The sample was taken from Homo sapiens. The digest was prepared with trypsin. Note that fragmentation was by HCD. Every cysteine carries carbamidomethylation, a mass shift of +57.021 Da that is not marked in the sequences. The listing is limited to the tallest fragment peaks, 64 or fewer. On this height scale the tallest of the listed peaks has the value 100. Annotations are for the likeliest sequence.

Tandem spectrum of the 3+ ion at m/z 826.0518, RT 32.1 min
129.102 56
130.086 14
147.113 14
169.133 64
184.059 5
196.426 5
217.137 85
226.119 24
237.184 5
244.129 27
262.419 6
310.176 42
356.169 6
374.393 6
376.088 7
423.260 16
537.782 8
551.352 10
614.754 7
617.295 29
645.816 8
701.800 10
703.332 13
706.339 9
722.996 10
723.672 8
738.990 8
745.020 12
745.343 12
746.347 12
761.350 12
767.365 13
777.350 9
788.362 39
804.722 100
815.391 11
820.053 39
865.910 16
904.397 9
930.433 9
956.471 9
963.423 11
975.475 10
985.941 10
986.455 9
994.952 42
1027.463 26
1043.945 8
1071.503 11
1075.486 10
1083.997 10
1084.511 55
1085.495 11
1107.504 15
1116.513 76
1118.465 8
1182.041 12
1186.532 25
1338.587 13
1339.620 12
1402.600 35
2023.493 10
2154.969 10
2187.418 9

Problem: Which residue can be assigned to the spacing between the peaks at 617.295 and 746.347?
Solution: Taking the difference yields 129.052, in agreement with glutamate (E), residue mass 129.043.

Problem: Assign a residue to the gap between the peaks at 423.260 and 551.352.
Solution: Gap: 128.092 | Match: lysine (K) | Residue mass: 128.095

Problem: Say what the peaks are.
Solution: y1+ at 147.113; y2+ at 310.176; y3+ at 423.260; y4+ at 551.352; y7+ at 956.471; y8+ at 1071.503; y9+ at 1186.532; y11+ at 1402.600; y11++ at 701.800; y13++ at 815.391; y14++ at 865.910; y15++ at 930.433; y16++ at 994.952; y17+++ at 706.339; y18++ at 1116.513; y19++ at 1182.041; y19+++ at 788.362; b5+ at 617.295; b6+ at 746.347; b8+ at 975.475; b9++ at 537.782; b11++ at 645.816; b12++ at 703.332; b17++ at 1027.463; b18++ at 1083.997; y1-H2O+ at 129.102; y1-NH3+ at 130.086; y16-H2O++ at 985.941; y16-NH3++ at 986.455; y18-CH4SO++ at 1084.511; y18-H2O++ at 1107.504; b18-NH3++ at 1075.486; a2+ at 217.137; precursor-CH4SO+++ at 804.722; precursor-H2O+++ at 820.053; internal DK at 244.129

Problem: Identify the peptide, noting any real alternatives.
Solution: IMDKEETKVSEDDEM(+15.99)EKLYK (confidence 0.99)